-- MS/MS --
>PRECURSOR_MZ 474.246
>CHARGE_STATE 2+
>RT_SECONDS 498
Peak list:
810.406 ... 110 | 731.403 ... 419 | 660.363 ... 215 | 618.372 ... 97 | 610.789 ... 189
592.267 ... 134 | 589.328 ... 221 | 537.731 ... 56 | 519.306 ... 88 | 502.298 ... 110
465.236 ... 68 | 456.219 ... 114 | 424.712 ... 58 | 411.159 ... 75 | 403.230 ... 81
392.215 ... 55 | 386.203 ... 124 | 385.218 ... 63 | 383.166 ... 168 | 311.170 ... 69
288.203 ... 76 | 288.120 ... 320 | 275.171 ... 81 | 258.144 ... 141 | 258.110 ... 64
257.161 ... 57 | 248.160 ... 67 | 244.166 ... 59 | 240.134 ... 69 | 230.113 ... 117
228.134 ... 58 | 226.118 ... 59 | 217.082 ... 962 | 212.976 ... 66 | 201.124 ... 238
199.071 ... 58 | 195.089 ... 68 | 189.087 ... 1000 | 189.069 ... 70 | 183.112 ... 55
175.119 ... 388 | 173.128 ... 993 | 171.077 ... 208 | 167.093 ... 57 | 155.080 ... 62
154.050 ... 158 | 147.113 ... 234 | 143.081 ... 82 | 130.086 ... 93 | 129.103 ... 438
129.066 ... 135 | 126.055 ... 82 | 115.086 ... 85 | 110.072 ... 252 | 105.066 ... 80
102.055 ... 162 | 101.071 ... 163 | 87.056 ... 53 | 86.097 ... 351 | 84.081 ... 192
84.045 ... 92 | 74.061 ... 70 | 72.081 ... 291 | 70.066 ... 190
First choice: SEAASVQQK, 90%
PTMs: none; Chemical formula: C38H66N12O16; Calculated monoisotopic mass: 946.4720 Da; Bond coverage: 7 of 8; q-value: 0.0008; Protein match: Torsin-1A-interacting protein 1 (TOR1AIP1, F1N4E5); Protein's organism: Bos taurus
Peak labels: {"Imm-V": 72.081, "Imm-E-H2O": 84.045, "Imm-K-NH3": 84.081, "Imm-Q": 101.071, "Imm-E": 102.055, "y1-H2O": 129.103, "y1-NH3": 130.086, "y1": 147.113, "a2": 189.087, "b2-H2O": 199.071, "b2": 217.082, "AAS internal": 230.113, "y2-H2O": 257.161, "y2-NH3": 258.144, "y2": 275.171, "b3": 288.120, "y3-H2O": 385.218, "y3-NH3": 386.203, "y3": 403.230, "parent-H2O(2+)": 465.236, "y4": 502.298, "y5": 589.328, "y6": 660.363, "y7": 731.403}

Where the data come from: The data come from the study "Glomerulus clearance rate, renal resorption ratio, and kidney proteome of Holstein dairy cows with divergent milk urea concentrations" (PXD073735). Species of origin: Bos taurus. Experimental condition: strain: German Holstein; material: kidney cortex and medulla; medium: total mixed ration, 15% crude protein. The digesting enzyme was trypsin. Spectra were acquired on Q Exactive HF.